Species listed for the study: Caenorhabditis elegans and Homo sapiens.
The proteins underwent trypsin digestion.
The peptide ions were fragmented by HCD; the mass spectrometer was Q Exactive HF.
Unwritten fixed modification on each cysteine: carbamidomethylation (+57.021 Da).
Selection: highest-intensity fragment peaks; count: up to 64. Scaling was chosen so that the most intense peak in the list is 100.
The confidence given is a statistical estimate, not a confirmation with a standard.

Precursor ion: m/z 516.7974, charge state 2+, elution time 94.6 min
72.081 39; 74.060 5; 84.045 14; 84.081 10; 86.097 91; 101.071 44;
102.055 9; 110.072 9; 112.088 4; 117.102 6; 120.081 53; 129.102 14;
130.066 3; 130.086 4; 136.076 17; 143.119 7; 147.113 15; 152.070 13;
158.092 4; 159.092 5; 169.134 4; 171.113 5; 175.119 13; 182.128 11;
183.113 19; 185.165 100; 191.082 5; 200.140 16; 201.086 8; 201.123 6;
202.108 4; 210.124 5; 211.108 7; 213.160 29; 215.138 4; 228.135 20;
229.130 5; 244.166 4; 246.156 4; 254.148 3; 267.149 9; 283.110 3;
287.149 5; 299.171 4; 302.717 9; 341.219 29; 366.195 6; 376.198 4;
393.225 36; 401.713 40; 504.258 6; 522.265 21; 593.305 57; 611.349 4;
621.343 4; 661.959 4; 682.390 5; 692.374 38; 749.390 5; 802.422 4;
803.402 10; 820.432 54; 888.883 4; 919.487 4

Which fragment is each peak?
246.156 = y2 +RA; 393.225 = y3 +F; 522.265 = y4 +E; 593.305 = y5 +A; 692.374 = y6 +V; 820.432 = y7 +Q; 213.160 = b2 +LV; 341.219 = b3 +Q; 229.130 = y2-NH3; 376.198 = y3-NH3; 504.258 = y4-H2O; 802.422 = y7-H2O; 803.402 = y7-NH3; 401.713 = y7-H2O++; 185.165 = a2; 143.119 = int(VA-CO); 171.113 = int(VA); 200.140 = int(VQ-CO); 201.086 = int(AE); 228.135 = int(VQ); 299.171 = int(QVA); 72.081 = Imm-V; 84.045 = Imm-E-H2O; 86.097 = Imm-L/I; 101.071 = Imm-Q; 102.055 = Imm-E; 112.088 = Imm-R-NH3; 120.081 = Imm-F

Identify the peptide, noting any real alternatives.
LVQVAEFRA, 99%

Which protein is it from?
MPN domain-containing protein (CELE_F25H2.4, Q93568, Caenorhabditis elegans), residues 188 to 196.